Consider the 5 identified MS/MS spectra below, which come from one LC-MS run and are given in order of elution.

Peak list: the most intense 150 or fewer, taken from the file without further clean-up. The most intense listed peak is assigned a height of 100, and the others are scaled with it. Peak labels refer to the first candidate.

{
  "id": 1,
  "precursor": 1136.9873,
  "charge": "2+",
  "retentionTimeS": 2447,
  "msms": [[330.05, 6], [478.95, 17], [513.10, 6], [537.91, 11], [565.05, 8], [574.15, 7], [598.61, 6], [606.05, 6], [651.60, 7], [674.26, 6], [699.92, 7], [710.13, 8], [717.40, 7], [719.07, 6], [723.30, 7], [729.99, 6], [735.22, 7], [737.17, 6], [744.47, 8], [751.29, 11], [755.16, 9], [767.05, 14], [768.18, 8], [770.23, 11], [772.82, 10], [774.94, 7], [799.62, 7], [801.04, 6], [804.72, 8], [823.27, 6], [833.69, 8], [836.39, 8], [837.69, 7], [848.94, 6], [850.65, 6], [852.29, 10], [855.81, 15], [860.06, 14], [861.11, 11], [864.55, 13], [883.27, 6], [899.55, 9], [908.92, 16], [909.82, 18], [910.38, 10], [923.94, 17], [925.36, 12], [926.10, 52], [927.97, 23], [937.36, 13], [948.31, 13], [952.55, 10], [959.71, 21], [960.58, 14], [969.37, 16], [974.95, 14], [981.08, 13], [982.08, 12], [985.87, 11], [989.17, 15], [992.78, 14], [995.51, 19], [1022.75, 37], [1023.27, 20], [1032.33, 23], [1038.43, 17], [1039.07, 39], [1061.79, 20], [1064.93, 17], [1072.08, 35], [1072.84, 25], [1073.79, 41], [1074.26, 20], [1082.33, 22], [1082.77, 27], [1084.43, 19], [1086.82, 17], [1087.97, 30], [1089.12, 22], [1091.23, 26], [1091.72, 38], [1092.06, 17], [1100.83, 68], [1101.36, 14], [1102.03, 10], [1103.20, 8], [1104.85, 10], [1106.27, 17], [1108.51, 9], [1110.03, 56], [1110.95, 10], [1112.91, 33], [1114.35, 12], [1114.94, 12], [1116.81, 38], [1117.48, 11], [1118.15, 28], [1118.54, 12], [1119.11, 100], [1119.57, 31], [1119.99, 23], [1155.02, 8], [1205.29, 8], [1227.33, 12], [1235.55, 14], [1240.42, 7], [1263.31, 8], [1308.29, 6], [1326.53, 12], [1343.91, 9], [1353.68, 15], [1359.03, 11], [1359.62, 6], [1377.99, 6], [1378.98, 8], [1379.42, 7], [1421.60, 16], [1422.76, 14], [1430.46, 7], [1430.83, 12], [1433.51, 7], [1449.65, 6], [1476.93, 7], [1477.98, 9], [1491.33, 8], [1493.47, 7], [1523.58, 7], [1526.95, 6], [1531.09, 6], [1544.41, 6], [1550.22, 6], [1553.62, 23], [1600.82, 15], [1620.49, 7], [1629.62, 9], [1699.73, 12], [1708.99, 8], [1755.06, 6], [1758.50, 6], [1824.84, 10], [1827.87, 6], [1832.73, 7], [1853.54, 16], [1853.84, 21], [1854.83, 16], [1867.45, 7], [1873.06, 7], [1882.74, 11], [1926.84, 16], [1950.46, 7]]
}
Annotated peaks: 1853.84 = y17, 1038.43 = b7, 1926.84 = b15, 1421.60 = y13, 1854.83 = y17 isotope, 1235.55 = y11, 1422.76 = y13 isotope, 1699.73 = b13, 1326.53 = b10, 852.29 = b5, 574.15 = y5, 330.05 = y3-NH3, 1827.87 = b14
First choice: [TMTpro]-DGC[Carbamidomethyl]SQGEC[Carbamidomethyl]GAC[Carbamidomethyl]NVQVDGR (confidence 0.90)
Modified residues: a TMTpro tag on the N-terminus, carbamidomethylation on C3, carbamidomethylation on C8 and carbamidomethylation on C11; Formula: C80[13C]7H142N28[15N]2O35S3; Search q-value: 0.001; Observed mass: 2271.960 Da

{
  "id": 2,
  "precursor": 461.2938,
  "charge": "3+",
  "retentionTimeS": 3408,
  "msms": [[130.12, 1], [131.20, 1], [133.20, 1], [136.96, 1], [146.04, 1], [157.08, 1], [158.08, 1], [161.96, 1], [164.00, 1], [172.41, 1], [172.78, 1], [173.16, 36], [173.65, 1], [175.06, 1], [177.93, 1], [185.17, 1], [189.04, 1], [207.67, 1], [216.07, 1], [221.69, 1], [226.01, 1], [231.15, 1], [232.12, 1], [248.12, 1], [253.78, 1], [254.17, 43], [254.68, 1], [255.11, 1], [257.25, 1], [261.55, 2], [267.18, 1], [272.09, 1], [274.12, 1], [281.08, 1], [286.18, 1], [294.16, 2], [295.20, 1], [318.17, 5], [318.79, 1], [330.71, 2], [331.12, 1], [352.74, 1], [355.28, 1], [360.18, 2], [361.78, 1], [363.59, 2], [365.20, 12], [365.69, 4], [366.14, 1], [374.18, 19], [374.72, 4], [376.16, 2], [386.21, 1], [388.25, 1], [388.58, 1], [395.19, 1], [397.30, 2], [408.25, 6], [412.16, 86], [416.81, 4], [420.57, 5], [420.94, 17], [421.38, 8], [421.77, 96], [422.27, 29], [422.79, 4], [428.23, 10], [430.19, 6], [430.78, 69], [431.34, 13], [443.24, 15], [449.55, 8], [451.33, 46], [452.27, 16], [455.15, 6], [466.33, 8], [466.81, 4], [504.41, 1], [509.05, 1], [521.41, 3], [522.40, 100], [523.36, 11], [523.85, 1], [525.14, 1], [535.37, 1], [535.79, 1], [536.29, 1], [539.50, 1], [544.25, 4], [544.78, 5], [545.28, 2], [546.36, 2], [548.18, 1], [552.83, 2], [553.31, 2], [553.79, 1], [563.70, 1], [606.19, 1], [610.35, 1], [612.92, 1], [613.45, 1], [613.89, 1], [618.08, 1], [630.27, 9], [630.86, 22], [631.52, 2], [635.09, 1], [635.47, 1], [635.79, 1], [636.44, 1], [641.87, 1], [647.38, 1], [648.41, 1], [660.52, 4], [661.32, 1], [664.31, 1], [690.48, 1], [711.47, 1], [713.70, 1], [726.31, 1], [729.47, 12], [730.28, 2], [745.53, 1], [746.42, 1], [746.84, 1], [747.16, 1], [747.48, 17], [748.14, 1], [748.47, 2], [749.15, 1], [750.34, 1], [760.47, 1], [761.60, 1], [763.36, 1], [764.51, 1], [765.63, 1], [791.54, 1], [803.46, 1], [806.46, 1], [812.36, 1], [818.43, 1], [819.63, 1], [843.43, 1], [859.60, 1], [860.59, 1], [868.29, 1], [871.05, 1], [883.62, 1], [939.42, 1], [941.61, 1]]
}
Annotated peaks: 522.40 = y2, 421.77 = b6-H2O^2+, 430.78 = b6^2+, 451.33 = y1, 374.18 = b5^2+, 747.48 = b5, 452.27 = y1 isotope, 365.20 = b5-H2O^2+, 729.47 = b5-H2O, 523.36 = y2 isotope, 466.33 = b7^2+, 318.17 = y3^2+, 660.52 = b4, 730.28 = b5-H2O isotope, 661.32 = b4 isotope
First choice: [TMTpro]-AVANSLAK[TMTpro] (confidence 0.99)
Modified residues: a TMTpro tag on the N-terminus and a TMTpro tag on K8; Formula: C49[13C]14H110N12[15N]4O17; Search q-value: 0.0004; Observed mass: 1380.860 Da

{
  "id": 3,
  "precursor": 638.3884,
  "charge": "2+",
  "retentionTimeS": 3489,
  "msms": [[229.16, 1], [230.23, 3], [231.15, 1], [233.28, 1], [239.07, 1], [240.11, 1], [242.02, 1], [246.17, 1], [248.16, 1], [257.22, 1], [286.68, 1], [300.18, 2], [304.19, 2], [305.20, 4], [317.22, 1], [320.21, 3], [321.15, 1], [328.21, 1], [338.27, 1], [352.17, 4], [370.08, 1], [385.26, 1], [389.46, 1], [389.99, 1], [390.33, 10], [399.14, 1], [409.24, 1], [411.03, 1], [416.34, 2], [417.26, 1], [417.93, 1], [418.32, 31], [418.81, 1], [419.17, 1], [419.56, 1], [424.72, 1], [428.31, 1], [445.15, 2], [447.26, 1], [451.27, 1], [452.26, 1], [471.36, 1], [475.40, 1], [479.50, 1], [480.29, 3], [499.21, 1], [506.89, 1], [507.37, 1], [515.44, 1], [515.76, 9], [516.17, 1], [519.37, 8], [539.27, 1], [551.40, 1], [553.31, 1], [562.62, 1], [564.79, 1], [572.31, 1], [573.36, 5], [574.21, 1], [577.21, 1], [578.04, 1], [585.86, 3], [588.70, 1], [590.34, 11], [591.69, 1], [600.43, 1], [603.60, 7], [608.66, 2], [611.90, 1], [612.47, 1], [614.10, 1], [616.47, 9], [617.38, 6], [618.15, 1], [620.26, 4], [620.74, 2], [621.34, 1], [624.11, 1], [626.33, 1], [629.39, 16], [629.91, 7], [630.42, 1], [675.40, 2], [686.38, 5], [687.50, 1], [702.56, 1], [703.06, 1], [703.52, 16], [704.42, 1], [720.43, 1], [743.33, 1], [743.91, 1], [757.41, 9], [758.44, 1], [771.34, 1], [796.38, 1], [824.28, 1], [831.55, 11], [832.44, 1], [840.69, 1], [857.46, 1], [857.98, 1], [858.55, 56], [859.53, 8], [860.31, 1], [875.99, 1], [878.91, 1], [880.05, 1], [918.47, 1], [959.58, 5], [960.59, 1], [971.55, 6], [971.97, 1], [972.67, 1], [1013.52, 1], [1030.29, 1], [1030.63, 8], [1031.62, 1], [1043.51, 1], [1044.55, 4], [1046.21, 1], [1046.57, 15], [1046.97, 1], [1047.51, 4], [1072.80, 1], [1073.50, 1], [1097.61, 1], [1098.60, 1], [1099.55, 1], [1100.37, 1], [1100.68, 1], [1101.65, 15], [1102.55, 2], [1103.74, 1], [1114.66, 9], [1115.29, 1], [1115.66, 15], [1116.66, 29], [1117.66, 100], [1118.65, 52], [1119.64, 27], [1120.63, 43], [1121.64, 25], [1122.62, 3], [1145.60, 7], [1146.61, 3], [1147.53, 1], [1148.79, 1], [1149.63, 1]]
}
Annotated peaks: 858.55 = y8, 418.32 = b1, 703.52 = b4, 629.39 = prec-H2O^2+, 1101.65 = b8, 590.34 = b3, 831.55 = b5, 390.33 = a1, 757.41 = y7, 519.37 = b2, 1030.63 = b7, 859.53 = y8 isotope, 959.58 = b6, 573.36 = y5, 686.38 = y6, 445.15 = y4, 1102.55 = b8 isotope, 704.42 = b4 isotope, 832.44 = b5 isotope, 758.44 = y7 isotope, 687.50 = y6 isotope, 960.59 = b6 isotope, 1031.62 = b7 isotope, 574.21 = y5 isotope
First choice: [TMTpro]-ITAIQQAAR (confidence 0.99)
Modified residues: a TMTpro tag on the N-terminus; Formula: C49[13C]7H99N15[15N]2O16; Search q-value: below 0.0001; Observed mass: 1274.762 Da

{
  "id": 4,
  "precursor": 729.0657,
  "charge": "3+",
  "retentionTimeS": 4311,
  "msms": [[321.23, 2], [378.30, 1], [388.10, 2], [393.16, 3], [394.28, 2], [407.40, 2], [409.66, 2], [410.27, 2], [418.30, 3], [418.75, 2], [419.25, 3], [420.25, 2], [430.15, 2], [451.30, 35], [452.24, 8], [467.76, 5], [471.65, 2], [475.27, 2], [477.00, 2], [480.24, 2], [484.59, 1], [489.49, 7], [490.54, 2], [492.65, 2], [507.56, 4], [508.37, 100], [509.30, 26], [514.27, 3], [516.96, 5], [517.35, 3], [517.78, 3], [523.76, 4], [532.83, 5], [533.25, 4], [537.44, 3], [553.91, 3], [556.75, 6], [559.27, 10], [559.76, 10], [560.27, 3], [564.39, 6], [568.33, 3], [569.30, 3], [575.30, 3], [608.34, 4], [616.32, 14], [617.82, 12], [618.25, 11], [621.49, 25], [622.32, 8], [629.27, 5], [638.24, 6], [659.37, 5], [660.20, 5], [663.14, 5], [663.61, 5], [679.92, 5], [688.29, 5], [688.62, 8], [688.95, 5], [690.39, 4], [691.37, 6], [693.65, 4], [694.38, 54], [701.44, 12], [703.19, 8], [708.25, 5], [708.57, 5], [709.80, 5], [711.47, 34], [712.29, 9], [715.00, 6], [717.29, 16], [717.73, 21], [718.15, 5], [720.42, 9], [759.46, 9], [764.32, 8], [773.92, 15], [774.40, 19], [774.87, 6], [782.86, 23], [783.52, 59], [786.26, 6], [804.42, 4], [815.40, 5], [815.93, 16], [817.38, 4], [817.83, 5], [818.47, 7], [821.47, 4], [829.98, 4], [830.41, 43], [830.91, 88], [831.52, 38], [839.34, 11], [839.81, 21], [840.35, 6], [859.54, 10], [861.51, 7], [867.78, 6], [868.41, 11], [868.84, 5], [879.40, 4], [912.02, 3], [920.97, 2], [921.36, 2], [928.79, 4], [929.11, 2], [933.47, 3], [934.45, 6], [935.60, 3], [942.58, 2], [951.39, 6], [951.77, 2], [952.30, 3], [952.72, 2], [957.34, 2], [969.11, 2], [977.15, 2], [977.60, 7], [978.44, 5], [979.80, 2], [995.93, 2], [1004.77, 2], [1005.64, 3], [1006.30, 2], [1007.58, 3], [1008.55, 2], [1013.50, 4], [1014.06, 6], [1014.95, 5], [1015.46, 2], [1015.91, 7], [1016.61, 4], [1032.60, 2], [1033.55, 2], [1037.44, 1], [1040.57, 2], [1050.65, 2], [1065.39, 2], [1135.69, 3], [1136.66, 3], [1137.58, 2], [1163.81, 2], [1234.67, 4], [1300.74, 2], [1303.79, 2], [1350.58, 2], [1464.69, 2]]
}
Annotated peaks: 508.37 = y2, 830.41 = b13-H2O^2+, 451.30 = y1, 509.30 = y2 isotope, 621.49 = y3, 782.86 = b12^2+, 773.92 = b12-H2O^2+, 617.82 = b9^2+, 868.41 = b14^2+, 839.34 = b13^2+, 559.27 = b8-H2O^2+, 622.32 = y3 isotope, 452.24 = y1 isotope, 977.60 = b6, 978.44 = b6 isotope, 608.34 = a3, 1234.67 = b9, 1135.69 = b8
First choice: [TMTpro]-SDELEVSAVDNTIGK[TMTpro] (confidence 0.99)
Modified residues: a TMTpro tag on the N-terminus and a TMTpro tag on K15; Formula: C81[13C]14H159N19[15N]4O34; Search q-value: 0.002; Observed mass: 2184.175 Da

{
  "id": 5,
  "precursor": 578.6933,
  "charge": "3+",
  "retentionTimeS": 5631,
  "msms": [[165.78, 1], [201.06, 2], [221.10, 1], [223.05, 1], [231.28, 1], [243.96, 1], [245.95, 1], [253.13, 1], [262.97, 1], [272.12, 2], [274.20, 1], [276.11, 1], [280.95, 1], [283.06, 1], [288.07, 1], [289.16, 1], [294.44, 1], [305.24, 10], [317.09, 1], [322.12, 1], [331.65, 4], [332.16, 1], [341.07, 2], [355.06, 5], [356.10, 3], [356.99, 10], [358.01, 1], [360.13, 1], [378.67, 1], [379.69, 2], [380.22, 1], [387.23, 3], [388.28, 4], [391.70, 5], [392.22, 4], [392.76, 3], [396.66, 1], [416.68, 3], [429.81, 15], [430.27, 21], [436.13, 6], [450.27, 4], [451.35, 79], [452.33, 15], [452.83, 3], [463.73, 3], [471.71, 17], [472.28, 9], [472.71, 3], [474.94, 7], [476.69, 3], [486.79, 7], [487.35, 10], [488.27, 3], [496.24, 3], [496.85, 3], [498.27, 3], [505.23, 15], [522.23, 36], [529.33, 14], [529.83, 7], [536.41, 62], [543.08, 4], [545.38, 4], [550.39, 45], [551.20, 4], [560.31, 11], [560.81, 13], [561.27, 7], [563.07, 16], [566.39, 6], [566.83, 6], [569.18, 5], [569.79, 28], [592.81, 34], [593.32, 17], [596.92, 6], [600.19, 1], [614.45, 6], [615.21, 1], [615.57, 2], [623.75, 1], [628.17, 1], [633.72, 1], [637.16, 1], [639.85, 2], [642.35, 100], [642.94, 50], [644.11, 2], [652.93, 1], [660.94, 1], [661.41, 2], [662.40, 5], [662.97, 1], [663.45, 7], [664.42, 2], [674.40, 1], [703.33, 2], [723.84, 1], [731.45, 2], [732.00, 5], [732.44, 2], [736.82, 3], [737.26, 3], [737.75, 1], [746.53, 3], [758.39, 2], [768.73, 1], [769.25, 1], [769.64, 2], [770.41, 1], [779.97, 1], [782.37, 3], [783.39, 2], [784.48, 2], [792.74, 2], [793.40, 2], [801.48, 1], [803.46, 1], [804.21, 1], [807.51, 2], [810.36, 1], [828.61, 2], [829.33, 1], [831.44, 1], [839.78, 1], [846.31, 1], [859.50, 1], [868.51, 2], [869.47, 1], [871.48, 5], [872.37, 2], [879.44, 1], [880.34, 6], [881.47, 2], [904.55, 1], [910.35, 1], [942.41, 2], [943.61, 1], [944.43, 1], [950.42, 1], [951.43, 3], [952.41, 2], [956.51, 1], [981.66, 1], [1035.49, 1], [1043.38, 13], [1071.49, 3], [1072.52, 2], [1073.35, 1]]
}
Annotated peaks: 642.35 = b9^2+, 451.35 = y1, 536.41 = b7^2+, 550.39 = y2, 592.81 = b8^2+, 471.71 = b6^2+, 452.33 = y1 isotope, 529.33 = b2-NH3, 663.45 = y3, 871.48 = b5, 551.20 = y2 isotope, 1071.49 = b7, 1072.52 = b7 isotope, 872.37 = b5 isotope, 664.42 = y3 isotope
First choice: [TMTpro]-LQDPLAELVK[TMTpro] (confidence 0.99)
Modified residues: a TMTpro tag on the N-terminus and a TMTpro tag on K10; Formula: C67[13C]14H138N14[15N]4O22; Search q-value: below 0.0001; Observed mass: 1733.058 Da

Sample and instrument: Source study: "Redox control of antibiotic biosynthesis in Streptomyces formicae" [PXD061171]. The sample comes from Streptomyces formicae. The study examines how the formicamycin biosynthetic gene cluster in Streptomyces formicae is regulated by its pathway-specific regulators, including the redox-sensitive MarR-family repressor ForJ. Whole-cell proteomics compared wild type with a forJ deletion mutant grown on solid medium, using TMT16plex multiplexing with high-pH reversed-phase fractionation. Recorded for this sample: material: whole-cell biomass; medium: SFM agar; time: 5 days growth. Enzymatic digestion was performed using trypsin. The measurements used Orbitrap Eclipse as the mass spectrometer and CID for fragmentation. Low-resolution MS/MS; allow 0.5 m/z on fragment masses.